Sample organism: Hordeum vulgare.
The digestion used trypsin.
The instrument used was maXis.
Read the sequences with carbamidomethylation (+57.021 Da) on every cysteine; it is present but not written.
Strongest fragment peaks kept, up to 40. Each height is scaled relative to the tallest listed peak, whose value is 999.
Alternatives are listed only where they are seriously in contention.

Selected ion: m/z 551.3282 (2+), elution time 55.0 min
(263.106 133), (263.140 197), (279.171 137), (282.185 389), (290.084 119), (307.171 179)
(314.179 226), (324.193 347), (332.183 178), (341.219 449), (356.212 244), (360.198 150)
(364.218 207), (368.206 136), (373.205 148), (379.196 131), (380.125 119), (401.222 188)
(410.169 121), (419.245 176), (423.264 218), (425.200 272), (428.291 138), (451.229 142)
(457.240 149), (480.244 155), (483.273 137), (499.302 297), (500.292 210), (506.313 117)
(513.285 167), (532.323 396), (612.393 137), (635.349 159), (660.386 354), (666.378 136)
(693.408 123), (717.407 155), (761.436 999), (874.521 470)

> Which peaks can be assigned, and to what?
263.140 [y2], 419.245 [y3], 532.323 [y4], 660.386 [y5], 761.436 [y6], 874.521 [y7], 341.219 [b3], 324.193 [b3-NH3], 666.378 [b6-NH3], 499.302 [internal-TQLR]

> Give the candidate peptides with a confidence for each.
NLLTQLRPF
Probability correct: 99%

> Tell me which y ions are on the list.
y2, y3, y4, y5, y6 and y7.

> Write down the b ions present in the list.
b3.